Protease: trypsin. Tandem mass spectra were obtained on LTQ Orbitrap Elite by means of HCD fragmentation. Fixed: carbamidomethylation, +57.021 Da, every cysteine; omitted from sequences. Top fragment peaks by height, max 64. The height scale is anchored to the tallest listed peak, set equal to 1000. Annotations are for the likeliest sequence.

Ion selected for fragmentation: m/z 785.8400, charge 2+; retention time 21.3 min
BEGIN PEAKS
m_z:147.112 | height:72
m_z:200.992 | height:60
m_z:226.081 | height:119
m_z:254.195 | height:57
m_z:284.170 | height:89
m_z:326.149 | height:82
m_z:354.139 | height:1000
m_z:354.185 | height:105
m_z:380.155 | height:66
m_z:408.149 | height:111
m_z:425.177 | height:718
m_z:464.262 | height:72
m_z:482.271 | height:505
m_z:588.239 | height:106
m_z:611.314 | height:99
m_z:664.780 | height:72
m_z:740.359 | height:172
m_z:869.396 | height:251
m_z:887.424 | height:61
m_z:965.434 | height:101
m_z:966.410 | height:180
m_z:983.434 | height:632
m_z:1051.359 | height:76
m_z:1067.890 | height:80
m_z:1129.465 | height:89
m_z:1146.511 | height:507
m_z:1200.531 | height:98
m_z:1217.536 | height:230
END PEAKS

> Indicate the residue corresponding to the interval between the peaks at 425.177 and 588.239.
Gap of 163.062 observed, consistent with residue mass 163.063 for tyrosine (Y).

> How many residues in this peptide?
Residue count: 13.

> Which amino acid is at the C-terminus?
That is lysine (K).

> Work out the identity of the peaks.
y1 147.112, b2 226.081, y2 284.170, a3 326.149, b3 354.139, b4-NH3 408.149, b4 425.177, y4-H2O 464.262, y4 482.271, b5 588.239, y5 611.314, y11-NH3²⁺ 664.780, y6 740.359, y7 869.396, y8-H2O 965.434, y8-NH3 966.410, y8 983.434, y9-NH3 1129.465, y9 1146.511, y10 1217.536

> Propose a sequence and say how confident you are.
(pyro)-QNQAYNEEEPTHK, firm

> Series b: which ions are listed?
b2, b3, b4 and b5.